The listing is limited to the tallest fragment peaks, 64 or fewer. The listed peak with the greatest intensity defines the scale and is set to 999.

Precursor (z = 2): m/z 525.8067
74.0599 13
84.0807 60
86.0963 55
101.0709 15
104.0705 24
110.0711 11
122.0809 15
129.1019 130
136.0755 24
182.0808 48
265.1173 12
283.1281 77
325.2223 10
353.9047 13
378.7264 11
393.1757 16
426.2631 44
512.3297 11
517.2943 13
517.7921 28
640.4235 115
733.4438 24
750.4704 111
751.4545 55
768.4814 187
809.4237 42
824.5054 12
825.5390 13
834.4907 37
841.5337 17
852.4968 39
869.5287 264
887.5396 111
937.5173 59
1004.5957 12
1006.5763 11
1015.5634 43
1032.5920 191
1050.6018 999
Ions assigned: {"immonium T": 74.0599, "immonium K-NH3": 84.0807, "immonium L/I": 86.0963, "immonium Q": 101.0709, "immonium Y": 136.0755, "y1": 182.0808, "y2-H2O": 265.1173, "y2": 283.1281, "y3-H2O": 393.1757, "b7-H2O^2+": 426.2631, "b4": 512.3297, "precursor-NH3^2+": 517.2943, "b5": 640.4235, "b6-H2O": 750.4704, "b6-NH3": 751.4545, "b6": 768.4814, "y6": 809.4237, "a7": 841.5337, "b7-NH3": 852.4968, "b7": 869.5287, "y7": 937.5173, "precursor": 1050.6018}
ID: IKRNKQTY
Posterior probability: 99%
Mods: none | Precursor mass error: +0.6 ppm | Cleavages seen: 6 of 7 | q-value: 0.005 | Protein match: Large ribosomal subunit protein eL28 (RPL28, P46779) | Residues: 18-25 | Species: Homo sapiens | Measured neutral mass: 1049.599 Da

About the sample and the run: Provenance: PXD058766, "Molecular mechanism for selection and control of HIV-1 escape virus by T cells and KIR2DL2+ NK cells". Organisms in this study: Homo sapiens and Human immunodeficiency virus 1. Experimental condition: strain: CD4.221-C*12:02; material: B lymphoblastoid cells; treatment: HIV-1 NL4-3 infection; genotype: virus wild type; time: 3 days post infection; extract: HLA class I peptides (W6/32 immunoprecipitation); fraction: even fraction pool. Protease treatment was omitted before the peptides were measured. Mass spectrometer used: Q Exactive HF.